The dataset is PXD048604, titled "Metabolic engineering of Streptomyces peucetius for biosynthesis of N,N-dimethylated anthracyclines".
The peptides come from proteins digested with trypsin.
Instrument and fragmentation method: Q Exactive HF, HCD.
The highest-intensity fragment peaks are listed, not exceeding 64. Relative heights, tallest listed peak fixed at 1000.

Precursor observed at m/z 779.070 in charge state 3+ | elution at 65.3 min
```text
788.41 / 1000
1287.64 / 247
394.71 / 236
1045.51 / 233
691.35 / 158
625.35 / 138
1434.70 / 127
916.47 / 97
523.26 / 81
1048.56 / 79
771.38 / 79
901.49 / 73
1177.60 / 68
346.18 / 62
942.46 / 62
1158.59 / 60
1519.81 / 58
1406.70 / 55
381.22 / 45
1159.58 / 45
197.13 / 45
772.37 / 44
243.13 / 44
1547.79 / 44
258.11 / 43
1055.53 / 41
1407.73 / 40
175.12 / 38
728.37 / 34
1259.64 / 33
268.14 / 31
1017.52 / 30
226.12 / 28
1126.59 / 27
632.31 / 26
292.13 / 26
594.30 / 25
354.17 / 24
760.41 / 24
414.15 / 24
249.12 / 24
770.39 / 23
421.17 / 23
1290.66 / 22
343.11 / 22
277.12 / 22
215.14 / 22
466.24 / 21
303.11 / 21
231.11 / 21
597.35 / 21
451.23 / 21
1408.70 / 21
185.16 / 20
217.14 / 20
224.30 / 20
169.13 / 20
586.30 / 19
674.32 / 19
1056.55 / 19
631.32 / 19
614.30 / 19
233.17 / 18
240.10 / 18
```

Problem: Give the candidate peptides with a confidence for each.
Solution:
1. (pyro)-QRLPFYQEIEFLPPQQYR, probability 0.99

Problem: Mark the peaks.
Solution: 175.12 y1+ | 215.14 EI-CO internal | 226.12 PQ internal | 240.10 QE-H2O internal | 243.13 EI internal | 249.12 EF-CO internal | 258.11 QE internal | 268.14 b2+ | 277.12 EF internal | 292.13 YQ internal | 346.18 y5++ | 381.22 b3+ | 394.71 b6++ | 421.17 YQE internal | 451.23 PPQQ internal | 466.24 y3+ | 523.26 b8++ | 594.30 y4+ | 597.35 a5+ | 614.30 PPQQY internal | 625.35 b5+ | 674.32 y5-NH3+ | 691.35 y5+ | 760.41 a6+ | 771.38 b6-NH3+ | 788.41 b6+ | 901.49 y7+ | 916.47 b7+ | 1017.52 a8+ | 1045.51 b8+ | 1048.56 y8+ | 1158.59 b9+ | 1159.58 y9-H2O+ | 1177.60 y9+ | 1259.64 a10+ | 1287.64 b10+ | 1434.70 b11+ | 1547.79 b12+